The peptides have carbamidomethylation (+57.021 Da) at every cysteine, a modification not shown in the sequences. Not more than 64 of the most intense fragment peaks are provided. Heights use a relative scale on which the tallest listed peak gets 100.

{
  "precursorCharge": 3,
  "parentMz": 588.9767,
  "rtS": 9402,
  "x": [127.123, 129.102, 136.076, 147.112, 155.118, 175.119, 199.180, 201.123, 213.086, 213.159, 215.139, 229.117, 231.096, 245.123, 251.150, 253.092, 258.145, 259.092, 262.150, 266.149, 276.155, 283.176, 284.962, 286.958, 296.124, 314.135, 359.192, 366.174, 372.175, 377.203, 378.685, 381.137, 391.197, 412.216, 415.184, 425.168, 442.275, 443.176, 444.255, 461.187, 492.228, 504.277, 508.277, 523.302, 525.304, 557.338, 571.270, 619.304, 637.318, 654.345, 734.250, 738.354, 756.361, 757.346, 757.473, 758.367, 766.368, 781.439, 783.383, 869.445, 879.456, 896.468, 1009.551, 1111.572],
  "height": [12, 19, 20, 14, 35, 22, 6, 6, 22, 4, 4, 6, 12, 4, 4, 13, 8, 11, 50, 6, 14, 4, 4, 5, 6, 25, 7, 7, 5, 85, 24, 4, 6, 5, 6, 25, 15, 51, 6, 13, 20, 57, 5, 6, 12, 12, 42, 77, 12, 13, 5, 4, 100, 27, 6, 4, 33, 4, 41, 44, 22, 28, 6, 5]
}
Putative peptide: [+26.0157]-KQELEEILHDLESR
ID confidence: 0.90
Runners-up: none found
Calculated monoisotopic mass: 1763.9054 Da | Precursor error: +1.6 ppm | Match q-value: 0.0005
Peak identities:
- a1, 127.123
- b1, 155.118
- y1, 175.119
- int(DL-CO), 201.123
- int(DL), 229.117
- int(EE-CO), 231.096
- y2-NH3, 245.123
- int(LH), 251.150
- int(HD), 253.092
- int(EE), 259.092
- y2, 262.150
- b2-NH3, 266.149
- b2, 283.176
- int(LHD), 366.174
- int(ELE), 372.175
- y6++, 378.685
- y3, 391.197
- b3, 412.216
- y4, 504.277
- b4-NH3, 508.277
- b4, 525.304
- y5, 619.304
- b5-NH3, 637.318
- b5, 654.345
- y6-H2O, 738.354
- y6, 756.361
- b6-NH3, 766.368
- b6, 783.383
- y7, 869.445
- b7, 896.468
- b8, 1009.551
- y9, 1111.572

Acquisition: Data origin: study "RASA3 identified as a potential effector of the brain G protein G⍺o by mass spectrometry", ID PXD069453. The sample analysed here came from Mus musculus. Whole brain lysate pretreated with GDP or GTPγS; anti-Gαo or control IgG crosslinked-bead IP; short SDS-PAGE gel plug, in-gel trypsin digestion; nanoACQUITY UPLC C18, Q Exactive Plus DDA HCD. The sample: material: whole brain lysate immunoprecipitate; treatment: anti-Gαo IP, GDP; dose: 100 µM nucleotide; extract: gel plug in-gel tryptic digest. The peptides come from proteins digested with trypsin. What were the spectra measured on? Q Exactive Plus.